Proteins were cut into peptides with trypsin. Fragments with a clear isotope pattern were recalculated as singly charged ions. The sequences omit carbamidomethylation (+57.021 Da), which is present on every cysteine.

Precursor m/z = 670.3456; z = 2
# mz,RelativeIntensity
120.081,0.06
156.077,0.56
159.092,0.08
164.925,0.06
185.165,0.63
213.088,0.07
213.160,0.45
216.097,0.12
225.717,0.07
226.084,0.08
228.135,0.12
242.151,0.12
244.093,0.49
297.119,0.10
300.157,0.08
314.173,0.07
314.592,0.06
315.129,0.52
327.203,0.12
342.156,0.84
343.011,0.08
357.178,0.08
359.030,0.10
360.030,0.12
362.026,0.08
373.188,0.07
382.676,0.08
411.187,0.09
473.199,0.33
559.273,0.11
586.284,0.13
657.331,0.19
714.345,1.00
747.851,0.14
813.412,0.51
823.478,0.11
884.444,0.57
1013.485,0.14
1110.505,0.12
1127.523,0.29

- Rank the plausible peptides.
  VLNEAVGALMWH
Confidence: 0.99

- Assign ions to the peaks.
  y6 = 714.35; y2 = 342.16; a2 = 185.17; y8 = 884.44; y1 = 156.08; int. NEA = 315.13; y7 = 813.41; int. NE = 244.09; b2 = 213.16; y3 = 473.20; y10 = 1127.52; y5 = 657.33; y9 = 1013.49; y4 = 586.28; b3 = 327.20; int. LN = 228.14; int. NE-CO = 216.10; int. GAL = 242.15; y10-NH3 = 1110.51; int. NEA-H2O = 297.12; int. NE-H2O = 226.08; int. EAV = 300.16; int. LNE = 357.18; W immonium = 159.09

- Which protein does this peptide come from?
  C-terminal-binding protein isoform X1 (LOC118270708, A0A2H1W7H4, Spodoptera frugiperda), residues 67 to 78; the same sequence is also encoded elsewhere (other genes: 1).

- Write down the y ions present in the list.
  y1, y2, y3, y4, y5, y6, y7, y8, y9 and y10.